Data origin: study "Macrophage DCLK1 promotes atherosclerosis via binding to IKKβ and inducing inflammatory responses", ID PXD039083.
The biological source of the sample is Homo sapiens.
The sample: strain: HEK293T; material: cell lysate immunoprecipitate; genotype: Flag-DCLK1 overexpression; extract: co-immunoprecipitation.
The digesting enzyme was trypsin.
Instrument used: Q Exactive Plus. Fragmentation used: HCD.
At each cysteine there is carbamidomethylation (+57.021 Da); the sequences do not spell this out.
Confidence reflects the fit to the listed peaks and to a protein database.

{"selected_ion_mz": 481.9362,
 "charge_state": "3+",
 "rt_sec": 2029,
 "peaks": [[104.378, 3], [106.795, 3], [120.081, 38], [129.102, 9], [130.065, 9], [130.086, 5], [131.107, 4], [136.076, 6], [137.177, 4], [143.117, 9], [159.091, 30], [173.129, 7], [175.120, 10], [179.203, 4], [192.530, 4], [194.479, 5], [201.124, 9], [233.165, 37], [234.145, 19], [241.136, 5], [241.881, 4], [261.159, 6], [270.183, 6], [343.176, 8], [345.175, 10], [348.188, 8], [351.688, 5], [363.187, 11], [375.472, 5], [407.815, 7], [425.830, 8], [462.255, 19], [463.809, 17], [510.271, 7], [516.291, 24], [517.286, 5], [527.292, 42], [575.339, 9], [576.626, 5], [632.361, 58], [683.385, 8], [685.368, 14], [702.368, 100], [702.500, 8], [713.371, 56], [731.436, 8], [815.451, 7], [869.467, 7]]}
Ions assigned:
mz,ion
234.145,y2
363.187,y3
462.255,y4
575.339,y5
632.361,y6
731.436,y7
527.292,b4
713.371,b5
869.467,b7
129.102,y1-H2O
130.086,y1-NH3
345.175,y3-H2O
510.271,b4-NH3
348.188,b5-H2O^2
270.183,int(VGL)
343.176,int(WVG)
159.091,Imm-W
Putative peptide: QRLEWVGLVESK
P(correct): 0.99
Other contenders: none
Modified residues: none; Elemental formula: C65H106N18O19; Cleavages seen: 7 of 11; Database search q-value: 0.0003; Protein's organism: Homo sapiens; Observed mass: 1442.787 Da